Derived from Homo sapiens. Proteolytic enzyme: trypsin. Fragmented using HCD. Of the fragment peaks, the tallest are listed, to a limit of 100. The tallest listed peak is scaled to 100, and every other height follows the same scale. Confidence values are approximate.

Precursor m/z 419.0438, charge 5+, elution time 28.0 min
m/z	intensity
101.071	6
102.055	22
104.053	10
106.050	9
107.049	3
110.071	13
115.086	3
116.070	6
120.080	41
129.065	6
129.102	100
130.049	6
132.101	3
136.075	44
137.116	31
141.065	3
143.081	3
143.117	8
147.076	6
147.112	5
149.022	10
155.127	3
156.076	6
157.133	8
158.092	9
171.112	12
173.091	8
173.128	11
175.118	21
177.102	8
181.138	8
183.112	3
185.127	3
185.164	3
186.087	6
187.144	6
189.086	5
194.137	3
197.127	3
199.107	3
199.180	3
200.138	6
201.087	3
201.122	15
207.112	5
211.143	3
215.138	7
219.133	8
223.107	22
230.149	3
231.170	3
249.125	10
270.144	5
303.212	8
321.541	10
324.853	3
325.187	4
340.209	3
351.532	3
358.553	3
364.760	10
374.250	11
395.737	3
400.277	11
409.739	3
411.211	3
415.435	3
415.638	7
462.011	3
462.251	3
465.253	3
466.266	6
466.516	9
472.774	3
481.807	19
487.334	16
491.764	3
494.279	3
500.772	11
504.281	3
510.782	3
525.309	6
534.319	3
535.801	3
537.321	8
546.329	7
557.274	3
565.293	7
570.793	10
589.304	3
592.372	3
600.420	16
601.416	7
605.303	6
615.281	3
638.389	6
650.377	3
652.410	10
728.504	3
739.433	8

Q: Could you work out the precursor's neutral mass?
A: Evaluating 5 × (m/z − 1.00728) gives 2090.183 Da.

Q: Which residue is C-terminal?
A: R = arginine.

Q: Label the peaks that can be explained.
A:
175.118 y1 +R
303.212 y2 +K
374.250 y3 +A
487.334 y4 +L
600.420 y5 +L
728.504 y6 +K
364.760 y6++
400.277 y7++ +A
481.807 y8++ +Y
321.541 y8+++
546.329 y9++ +E
230.149 b2 +TK
465.253 b8++
500.772 b9++ +A
565.293 b10++ +E
158.092 y1-NH3
537.321 y9-H2O++
171.112 b3-NH3++
491.764 b9-H2O++
415.435 precursor-H2O^5
415.638 precursor-NH3^5
102.055 immonium E
136.075 immonium Y

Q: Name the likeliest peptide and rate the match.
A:
#1 TKKNKEEAAEYAKLLAKR (99%)

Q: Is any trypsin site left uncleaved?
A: Number missed: 5, directly after K2, K3, K5, K13 and K17.

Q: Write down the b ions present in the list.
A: b2, b8, b9 and b10.

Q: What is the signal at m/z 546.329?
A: The identity of the m/z 546.329 peak is y9++: the last 9 residues (EYAKLLAKR), charge 2+.

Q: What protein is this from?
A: Small ribosomal subunit protein eS6 (RPS6, P62753), residues 199 to 216.